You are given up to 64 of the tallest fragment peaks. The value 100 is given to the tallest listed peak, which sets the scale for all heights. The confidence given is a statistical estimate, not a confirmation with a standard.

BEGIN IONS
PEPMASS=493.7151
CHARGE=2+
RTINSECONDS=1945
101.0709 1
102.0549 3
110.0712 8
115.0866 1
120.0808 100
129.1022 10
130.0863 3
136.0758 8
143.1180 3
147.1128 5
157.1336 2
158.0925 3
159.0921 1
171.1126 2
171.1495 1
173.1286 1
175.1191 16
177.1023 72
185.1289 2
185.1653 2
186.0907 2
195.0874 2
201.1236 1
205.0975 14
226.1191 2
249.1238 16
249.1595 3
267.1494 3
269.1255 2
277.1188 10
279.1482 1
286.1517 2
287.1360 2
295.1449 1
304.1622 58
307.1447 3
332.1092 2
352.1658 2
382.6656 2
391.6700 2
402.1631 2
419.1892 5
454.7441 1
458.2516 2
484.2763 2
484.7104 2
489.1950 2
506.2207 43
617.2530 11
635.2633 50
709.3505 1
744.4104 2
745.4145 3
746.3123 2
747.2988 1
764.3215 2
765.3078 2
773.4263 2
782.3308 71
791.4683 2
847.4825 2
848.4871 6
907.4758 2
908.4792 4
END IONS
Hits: {"GFFESDER": "99%"}
Modified residues: none; Elemental formula: C43H59N11O16; Intensity explained: 84%; Backbone bonds with an ion: 6 of 7; Stretches of unproven order: G1-F2
Peaks accounted for: 102.0549 imm E; 120.0808 imm F; 158.0925 y1-NH3; 175.1191 y1; 177.1023 a2; 205.0975 b2; 249.1238 FE-CO internal; 267.1494 FF-CO internal; 277.1188 FE internal; 286.1517 y2-H2O; 287.1360 y2-NH3; 295.1449 FF internal; 304.1622 y2; 332.1092 ESD internal; 352.1658 b3; 382.6656 y6-H2O++; 391.6700 y6++; 402.1631 y3-NH3; 419.1892 y3; 484.7104 precursor-H2O++; 489.1950 y4-NH3; 506.2207 y4; 617.2530 y5-H2O; 635.2633 y5; 764.3215 y6-H2O; 765.3078 y6-NH3; 782.3308 y6

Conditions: Digestion of the proteins employed trypsin. The experiment used Orbitrap Fusion Lumos as its mass spectrometer.